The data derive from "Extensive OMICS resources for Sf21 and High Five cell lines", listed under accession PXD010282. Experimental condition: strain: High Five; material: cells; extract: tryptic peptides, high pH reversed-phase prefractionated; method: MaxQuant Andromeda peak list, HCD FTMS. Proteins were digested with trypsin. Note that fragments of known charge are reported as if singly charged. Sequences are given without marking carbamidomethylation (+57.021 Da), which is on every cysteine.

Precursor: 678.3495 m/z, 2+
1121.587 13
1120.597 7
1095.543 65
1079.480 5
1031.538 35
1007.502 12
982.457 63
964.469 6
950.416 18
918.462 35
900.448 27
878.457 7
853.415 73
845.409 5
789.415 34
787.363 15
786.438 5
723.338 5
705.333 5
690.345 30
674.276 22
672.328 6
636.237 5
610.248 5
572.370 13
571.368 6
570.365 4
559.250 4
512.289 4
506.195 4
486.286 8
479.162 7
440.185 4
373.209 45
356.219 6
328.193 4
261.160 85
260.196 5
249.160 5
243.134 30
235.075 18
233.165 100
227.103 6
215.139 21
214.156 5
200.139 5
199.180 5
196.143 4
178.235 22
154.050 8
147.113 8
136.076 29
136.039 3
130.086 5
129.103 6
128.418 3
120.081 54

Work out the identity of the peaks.
| m/z | ion |
|---|---|
| 233.165 | a2 |
| 261.160 | b2 |
| 853.415 | y7 |
| 1095.543 | y9 |
| 982.457 | y8 |
| 120.081 | imm(F) |
| 373.209 | y3 |
| 1031.538 | y9-CH4SO |
| 918.462 | y8-CH4SO |
| 789.415 | y7-CH4SO |
| 690.345 | y6 |
| 243.134 | int(IE) |
| 136.076 | imm(Y) |
| 215.139 | int(IE-CO) |
| 147.113 | y1 |
| 227.103 | int(PE) |
| 129.103 | y1-H2O |
| 356.219 | int(LIE) |
| 130.086 | y1-NH3 |

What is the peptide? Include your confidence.
FLIEYGM[Oxidation]LPEK
Estimated confidence: 0.99

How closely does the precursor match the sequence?
The error is +0.1 ppm, given a calculated m/z of 678.3494.

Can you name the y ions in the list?
y1, y3, y6, y7, y8 and y9.